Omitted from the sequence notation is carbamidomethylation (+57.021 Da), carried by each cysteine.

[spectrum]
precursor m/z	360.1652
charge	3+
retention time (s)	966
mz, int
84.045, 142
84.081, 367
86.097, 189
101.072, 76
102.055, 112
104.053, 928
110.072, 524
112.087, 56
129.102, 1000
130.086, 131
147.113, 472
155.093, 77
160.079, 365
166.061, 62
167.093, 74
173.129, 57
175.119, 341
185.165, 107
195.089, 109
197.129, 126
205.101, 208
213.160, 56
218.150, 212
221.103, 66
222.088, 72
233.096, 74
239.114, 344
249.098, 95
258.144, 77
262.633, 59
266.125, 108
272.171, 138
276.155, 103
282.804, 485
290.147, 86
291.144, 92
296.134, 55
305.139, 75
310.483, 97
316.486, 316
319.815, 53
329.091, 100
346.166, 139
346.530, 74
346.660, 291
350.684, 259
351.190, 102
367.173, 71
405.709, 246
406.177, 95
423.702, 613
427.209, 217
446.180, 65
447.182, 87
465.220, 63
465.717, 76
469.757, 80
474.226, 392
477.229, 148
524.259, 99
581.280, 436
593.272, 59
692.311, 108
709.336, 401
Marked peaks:
  104.053 imm. M
  423.702 y7++
  110.072 imm. H
  282.804 y7+++
  581.280 y5
  709.336 y6
  474.226 y8++
  239.114 int(TH)
  175.119 y1
  316.486 y8+++
  346.660 y6-NH3++
  427.209 y3
  205.101 a2
  84.045 imm. Q-NH3
  346.166 y6-H2O++
  266.125 int(HQ)
  692.311 y6-NH3
  524.259 y4
  291.144 y5++
  290.147 y2
  465.717 y8-NH3++
  101.072 imm. Q
  233.096 b2
  367.173 int(THQ)
  221.103 int(TH-H2O)
  465.220 y8-H2O++
  262.633 y4++
  112.087 imm. R-NH3
Putative peptide: MTHQGPHDR
Conf.: high, 99%
Could also be: none
PTMs: none | Molecular formula: C43H67N17O14S | Calculated monoisotopic mass: 1077.4774 Da | Matched intensity: 55% | Cleavages seen: 8 of 8 | Measured neutral mass: 1077.474 Da | Order taken from the database: none

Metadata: Taxonomy: Homo sapiens. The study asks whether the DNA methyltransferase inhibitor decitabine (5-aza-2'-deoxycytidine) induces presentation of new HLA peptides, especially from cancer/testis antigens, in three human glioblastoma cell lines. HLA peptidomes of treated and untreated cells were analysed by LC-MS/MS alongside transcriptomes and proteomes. Recorded for this sample: material: glioblastoma cell line cells. The technique used to fragment the peptides was HCD.